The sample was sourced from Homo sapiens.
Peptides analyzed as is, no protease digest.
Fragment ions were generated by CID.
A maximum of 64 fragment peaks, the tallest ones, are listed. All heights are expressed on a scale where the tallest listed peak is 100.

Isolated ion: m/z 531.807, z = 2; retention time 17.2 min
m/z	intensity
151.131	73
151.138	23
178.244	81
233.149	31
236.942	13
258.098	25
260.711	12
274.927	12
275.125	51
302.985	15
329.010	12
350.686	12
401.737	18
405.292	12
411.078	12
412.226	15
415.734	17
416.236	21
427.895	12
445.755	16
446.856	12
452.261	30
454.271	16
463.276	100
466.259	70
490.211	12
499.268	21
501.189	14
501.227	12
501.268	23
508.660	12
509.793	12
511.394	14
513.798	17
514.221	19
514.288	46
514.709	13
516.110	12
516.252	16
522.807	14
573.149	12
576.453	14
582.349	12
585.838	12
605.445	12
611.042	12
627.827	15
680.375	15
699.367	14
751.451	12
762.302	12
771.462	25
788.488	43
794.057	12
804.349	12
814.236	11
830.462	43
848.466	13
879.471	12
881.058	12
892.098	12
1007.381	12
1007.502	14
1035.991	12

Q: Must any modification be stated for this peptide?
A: No modification to report.

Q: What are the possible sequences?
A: HHQSKVITL [99%]

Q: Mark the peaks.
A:
| m/z | ion |
|---|---|
| 463.276 | y8(2+) |
| 466.259 | b8(2+) |
| 275.125 | b2 |
| 788.488 | y7 |
| 830.462 | b7 |
| 233.149 | y2 |
| 771.462 | y7-NH3 |
| 415.734 | b7(2+) |
| 454.271 | y8-H2O(2+) |
| 699.367 | b6-H2O |
| 490.211 | b4 |

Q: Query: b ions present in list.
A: b2, b4, b7 and b8.

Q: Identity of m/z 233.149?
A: The annotation at m/z 233.149 is y2, which stands for the last 2 residues (TL), charge 1+.

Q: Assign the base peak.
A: Ion: y8(2+). m/z: 463.276. Corresponds to the last 8 residues (HQSKVITL), charge 2+.